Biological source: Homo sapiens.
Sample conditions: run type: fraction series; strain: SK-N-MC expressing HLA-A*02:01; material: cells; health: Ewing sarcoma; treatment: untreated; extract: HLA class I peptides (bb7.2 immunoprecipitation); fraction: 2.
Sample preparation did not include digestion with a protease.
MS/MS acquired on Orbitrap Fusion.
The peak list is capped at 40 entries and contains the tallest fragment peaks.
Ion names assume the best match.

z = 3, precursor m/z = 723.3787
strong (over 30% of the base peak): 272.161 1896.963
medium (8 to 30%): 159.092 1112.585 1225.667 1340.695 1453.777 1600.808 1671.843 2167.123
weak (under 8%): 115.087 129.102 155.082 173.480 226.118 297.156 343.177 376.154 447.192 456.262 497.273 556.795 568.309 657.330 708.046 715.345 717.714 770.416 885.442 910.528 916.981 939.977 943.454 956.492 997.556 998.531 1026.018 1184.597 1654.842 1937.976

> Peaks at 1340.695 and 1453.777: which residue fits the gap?
The interval measures 113.082 and matches leucine or isoleucine (L/I), residue mass 113.084.

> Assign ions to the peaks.
y3 (272.16), y5 (497.27), y6 (568.31), y7 (715.35), y9 (943.45), b3 (343.18), b4 (456.26), b8 (910.53), b9 (997.56), b10 (1112.59), b10++ (556.80), b11 (1225.67), b12 (1340.70), b13 (1453.78), b14 (1600.81), b15 (1671.84), b17 (1896.96), b19++ (1026.02), b17-H2O++ (939.98), a2 (129.10), int PG (155.08), int PQ (226.12), int APQ (297.16), int DLM(ox) (376.15), int DLM(ox)A (447.19), W immonium (159.09)

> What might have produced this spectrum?
GVWLARNLSDIDLM(ox)APQPGV
Est. probability: 99%

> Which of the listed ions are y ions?
y3, y5, y6, y7 and y9.